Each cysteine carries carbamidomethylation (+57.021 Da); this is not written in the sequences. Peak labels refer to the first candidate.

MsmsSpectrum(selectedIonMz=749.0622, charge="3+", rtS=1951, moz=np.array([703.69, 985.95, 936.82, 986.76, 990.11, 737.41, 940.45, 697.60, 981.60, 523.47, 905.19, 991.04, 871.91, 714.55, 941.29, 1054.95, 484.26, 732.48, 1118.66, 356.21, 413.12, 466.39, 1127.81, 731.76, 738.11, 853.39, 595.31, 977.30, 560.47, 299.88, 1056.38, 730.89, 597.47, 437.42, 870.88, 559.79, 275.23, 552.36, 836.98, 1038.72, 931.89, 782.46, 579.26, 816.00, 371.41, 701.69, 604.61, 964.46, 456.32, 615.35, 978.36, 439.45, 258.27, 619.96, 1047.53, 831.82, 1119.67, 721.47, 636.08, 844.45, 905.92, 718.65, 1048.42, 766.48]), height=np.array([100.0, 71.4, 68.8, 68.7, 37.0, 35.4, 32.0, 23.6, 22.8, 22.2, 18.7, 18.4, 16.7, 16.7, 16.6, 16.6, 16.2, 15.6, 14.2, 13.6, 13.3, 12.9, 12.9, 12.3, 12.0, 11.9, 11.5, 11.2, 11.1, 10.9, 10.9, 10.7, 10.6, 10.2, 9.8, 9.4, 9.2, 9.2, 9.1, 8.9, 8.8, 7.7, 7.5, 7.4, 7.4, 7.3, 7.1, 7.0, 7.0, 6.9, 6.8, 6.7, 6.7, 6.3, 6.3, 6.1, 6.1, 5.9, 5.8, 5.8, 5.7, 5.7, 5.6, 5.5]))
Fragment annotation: 275.23 [b2], 356.21 [b3-H2O], 437.42 [y4], 559.79 [y10^2+], 595.31 [y11^2+], 597.47 [b5-H2O], 615.35 [b5], 701.69 [y13^2+], 703.69 [y19^3+], 766.48 [y7], 816.00 [y15^2+], 844.45 [b7], 853.39 [y8], 905.19 [b16^2+], 936.82 [y17^2+], 940.45 [b17^2+], 964.46 [y9-NH3], 977.30 [y18-H2O^2+], 981.60 [y9], 985.95 [y18^2+], 990.11 [b18^2+], 1054.95 [y19^2+], 1118.66 [y10], 1119.67 [y10 isotope], 1127.81 [b10]
Ranking:
1. HHVLQNDVLAHQSTVEAVNK[Label:13C(6)] (confident, 99%)
PTMs: a heavy SILAC label on K20
Elemental formula: C90[13C]6H155N31O31
Theoretical neutral mass: 2244.1707 Da
Precursor mass error: -2.6 ppm
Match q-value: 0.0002
Neutral mass: 2244.165 Da
Residues the ladder does not order: L4-Q5, N6-D7, V8-L9, T14-E16, N19-K20

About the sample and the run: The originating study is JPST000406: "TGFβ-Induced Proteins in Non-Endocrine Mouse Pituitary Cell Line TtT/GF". Taxon: Mus musculus. Enzyme used for proteolysis: trypsin. Measured on LTQ Orbitrap. Low-resolution MS/MS; allow 0.5 m/z on fragment masses.